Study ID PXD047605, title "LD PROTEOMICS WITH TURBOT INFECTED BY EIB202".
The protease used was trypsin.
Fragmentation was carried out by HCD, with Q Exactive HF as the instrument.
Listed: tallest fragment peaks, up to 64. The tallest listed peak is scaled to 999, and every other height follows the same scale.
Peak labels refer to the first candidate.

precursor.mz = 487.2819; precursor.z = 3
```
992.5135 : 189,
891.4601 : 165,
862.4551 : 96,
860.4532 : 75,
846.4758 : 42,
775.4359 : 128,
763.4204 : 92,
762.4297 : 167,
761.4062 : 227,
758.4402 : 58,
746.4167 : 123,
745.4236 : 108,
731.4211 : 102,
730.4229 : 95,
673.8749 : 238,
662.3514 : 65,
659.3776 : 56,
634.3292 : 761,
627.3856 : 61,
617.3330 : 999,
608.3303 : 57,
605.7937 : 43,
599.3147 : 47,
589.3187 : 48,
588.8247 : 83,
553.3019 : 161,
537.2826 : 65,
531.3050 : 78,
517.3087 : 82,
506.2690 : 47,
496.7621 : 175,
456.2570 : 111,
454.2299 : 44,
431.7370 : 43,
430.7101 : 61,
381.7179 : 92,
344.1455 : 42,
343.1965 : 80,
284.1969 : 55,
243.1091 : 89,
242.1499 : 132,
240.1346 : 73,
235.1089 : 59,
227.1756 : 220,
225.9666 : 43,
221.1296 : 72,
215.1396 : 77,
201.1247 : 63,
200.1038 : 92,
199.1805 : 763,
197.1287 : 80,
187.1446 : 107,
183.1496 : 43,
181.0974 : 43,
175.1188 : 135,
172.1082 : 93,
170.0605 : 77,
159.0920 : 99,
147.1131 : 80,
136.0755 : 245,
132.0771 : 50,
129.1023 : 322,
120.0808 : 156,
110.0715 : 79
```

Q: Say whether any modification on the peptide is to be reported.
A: No, there is none to report.

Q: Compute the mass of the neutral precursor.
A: Multiplying (m/z − 1.00728) by 3 gives a neutral mass of 1458.824 Da.

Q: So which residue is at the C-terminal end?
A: Arginine, symbol R.

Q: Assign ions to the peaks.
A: y1 +R = 175.12, y5 = 537.28, y6 +P = 634.33, y7 +K = 762.43, y7^2 = 381.72, y8 +E = 891.46, y9 +T = 992.51, y9^2 = 496.76, y10^2 +L = 553.30, y11^2 +A = 588.82, y12^2 +G = 617.33, y13^2 +L = 673.87, b2 +LL = 227.18, b3 +G = 284.20, y12-H2O^2 = 608.33, a2 = 199.18, internal LT-CO = 187.14, internal LT-H2O = 197.13, internal LT = 215.14, internal LGA = 242.15, internal GALT = 343.20, F immonium = 120.08

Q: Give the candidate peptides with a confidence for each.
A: LLGALTEKPGFGTR
Match probability: 99%
Could also be: nothing close

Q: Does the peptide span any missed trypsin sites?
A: None.

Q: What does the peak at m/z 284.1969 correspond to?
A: m/z 284.1969, ion b3, the first 3 residues (LLG), charge 1+.